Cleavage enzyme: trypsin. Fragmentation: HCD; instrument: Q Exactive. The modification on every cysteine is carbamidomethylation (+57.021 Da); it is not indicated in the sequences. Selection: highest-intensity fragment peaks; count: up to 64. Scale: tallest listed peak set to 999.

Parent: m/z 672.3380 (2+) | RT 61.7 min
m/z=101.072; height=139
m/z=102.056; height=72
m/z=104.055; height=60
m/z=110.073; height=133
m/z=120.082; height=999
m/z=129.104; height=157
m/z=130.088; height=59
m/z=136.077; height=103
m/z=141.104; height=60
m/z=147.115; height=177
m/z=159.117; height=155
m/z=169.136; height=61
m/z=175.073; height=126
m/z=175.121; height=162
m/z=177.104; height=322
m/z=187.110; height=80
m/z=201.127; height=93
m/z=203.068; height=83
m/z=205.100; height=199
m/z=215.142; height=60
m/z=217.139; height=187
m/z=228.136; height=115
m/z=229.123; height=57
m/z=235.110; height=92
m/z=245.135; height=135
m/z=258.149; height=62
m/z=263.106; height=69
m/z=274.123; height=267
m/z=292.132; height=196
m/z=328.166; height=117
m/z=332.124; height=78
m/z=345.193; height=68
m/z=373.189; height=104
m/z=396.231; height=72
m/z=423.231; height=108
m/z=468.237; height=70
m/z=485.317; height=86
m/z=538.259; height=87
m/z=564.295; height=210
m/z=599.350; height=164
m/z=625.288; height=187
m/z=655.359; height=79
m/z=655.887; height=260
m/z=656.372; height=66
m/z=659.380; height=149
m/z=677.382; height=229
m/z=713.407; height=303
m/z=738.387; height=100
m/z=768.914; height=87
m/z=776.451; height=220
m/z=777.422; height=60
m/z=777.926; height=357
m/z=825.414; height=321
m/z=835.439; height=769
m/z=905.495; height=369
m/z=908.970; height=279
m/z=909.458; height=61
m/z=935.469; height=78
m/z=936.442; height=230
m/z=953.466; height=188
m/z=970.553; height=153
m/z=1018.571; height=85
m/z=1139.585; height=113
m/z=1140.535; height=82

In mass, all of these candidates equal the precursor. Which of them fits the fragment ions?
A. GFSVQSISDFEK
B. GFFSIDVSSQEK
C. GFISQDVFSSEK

A, sequence GFSVQSISDFEK. b and y ions matched in the spectrum: 8 for A, 2 for B and 2 for C.

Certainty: very high
Peak assignments: 120.082 is imm. F | 177.104 is a2+ | 825.414 is y7+ | 274.123 is b3-H2O+ | 936.442 is y8-NH3+ | 205.100 is b2+ | 292.132 is b3+ | 953.466 is y8+ | 625.288 is y5+ | 147.115 is y1+ | 129.104 is y1-H2O+ | 101.072 is imm. Q | 1139.585 is y10+ | 423.231 is y3+ | 373.189 is b4-H2O+ | 738.387 is y6+ | 538.259 is y4+ | 935.469 is y8-H2O+ | 102.056 is imm. E | 468.237 is y8-H2O++ | 258.149 is y2-H2O+ | 130.088 is y1-NH3+